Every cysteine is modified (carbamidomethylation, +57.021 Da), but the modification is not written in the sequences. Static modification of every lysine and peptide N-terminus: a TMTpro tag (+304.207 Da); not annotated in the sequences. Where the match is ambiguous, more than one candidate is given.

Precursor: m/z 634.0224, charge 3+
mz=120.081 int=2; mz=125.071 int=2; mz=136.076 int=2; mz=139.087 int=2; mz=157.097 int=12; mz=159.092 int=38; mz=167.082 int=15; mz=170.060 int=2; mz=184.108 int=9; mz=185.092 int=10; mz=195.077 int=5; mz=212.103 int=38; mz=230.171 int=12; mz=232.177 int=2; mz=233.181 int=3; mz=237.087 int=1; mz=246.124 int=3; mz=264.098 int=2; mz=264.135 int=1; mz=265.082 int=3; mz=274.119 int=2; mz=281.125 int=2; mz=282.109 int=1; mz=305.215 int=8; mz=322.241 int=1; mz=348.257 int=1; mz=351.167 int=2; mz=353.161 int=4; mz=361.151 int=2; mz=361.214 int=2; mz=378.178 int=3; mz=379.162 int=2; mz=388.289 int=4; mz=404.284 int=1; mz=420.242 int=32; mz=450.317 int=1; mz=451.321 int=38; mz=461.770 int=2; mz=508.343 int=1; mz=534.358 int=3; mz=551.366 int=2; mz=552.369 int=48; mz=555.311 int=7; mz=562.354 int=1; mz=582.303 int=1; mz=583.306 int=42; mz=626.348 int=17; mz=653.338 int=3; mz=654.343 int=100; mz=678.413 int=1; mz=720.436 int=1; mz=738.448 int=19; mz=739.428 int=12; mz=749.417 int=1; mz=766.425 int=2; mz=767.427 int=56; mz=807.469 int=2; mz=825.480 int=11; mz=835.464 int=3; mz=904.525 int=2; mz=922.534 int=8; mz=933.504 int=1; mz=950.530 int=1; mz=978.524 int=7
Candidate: DYALPNPSWTK (very strong, 99%)
Modified residues: only the fixed ones
Chemical formula: C76[13C]14H136N16[15N]4O24
Matched intensity: 88%
Species: Rattus norvegicus
Residues the ladder does not order: P5-N6
Interpreted peaks:
- y1, 451.321
- y2, 552.369
- y3, 738.448
- y4, 825.480
- y5, 922.534
- y5++, 461.770
- b1, 420.242
- b2, 583.306
- b3, 654.343
- b4, 767.427
- b6, 978.524
- y2-H2O, 534.358
- y3-H2O, 720.436
- y3-NH3++, 361.214
- y4-H2O, 807.469
- y5-H2O, 904.525
- b4-H2O, 749.417
- a2, 555.311
- a3, 626.348
- a4, 739.428
- precursor++, 950.530
- int(PS-CO), 157.097
- int(PS-H2O), 167.082
- int(PN-CO), 184.108
- int(PS), 185.092
- int(PN), 212.103
- int(SW-CO), 246.124
- int(SW), 274.119
- Y immonium, 136.076
- W immonium, 159.092
- cleaved tag, 305.215

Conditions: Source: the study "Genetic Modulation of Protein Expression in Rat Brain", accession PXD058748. Sample species: Rattus norvegicus. Conditions of this sample: material: whole brain. Digested with trypsin. Acquisition details: instrument Orbitrap Fusion, fragmentation HCD.